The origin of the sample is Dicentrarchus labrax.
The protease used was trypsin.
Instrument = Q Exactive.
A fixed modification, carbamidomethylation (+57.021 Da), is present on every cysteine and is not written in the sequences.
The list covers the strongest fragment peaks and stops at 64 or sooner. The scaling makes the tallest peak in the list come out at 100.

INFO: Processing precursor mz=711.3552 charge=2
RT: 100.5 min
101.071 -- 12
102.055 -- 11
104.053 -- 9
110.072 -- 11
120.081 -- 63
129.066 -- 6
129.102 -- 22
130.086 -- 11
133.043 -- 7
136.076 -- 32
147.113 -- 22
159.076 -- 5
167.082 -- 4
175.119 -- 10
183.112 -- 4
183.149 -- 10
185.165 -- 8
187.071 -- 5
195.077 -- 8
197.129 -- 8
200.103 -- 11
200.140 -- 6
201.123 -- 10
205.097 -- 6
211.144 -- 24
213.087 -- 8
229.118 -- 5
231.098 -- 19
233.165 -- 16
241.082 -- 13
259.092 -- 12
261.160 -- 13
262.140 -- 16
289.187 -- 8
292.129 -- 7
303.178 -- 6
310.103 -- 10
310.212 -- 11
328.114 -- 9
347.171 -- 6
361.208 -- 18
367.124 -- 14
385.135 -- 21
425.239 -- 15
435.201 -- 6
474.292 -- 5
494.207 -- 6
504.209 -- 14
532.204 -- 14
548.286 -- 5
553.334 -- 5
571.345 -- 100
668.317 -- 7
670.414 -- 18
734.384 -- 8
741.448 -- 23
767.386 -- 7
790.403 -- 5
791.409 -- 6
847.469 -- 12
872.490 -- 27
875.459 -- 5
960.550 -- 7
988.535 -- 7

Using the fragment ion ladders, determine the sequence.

Precursor m/z 711.3552, charge 2+, neutral mass 1420.696 Da.

y ions read from the C-terminal end; the starting point is water plus a proton (19.018):
y1 147.113: +128.095 = K
y2 262.140: +115.027 = D
y3 361.208: +99.068 = V
y4 474.292: +113.084 = L/I
y5 571.345: +97.053 = P
y6 670.414: +99.069 = V
y7 741.448: +71.034 = A
y8 872.490: +131.042 = M
Whole peptide (MH+) minus the last y ion: 549.21 = a gap (residues unknown)

Partial sequence: <549.21>MAVPLVDK. Mass does not tell L from I, so L stands for either.

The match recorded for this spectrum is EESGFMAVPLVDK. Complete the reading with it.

549.21 Da is EESGF, whose residues add up to 549.207.
Its calculated mass is 1420.691 Da, and the precursor gives 1420.696.

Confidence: 0.99
Explained peaks:
571.345 y5
120.081 imm(F)
872.490 y8
211.144 PL internal
741.448 y7
129.102 y1-H2O
147.113 y1
385.135 b4-H2O
231.098 a2
670.414 y6
361.208 y3
262.140 y2
425.239 PLVD internal
532.204 b5-H2O
241.082 b2-H2O
259.092 b2
310.212 VPL internal
102.055 a1
130.086 y1-NH3
183.149 PL-CO internal
328.114 b3-H2O
104.053 imm(M)
197.129 VP internal
292.129 SGF internal
205.097 GF internal
553.334 y5-H2O
474.292 y4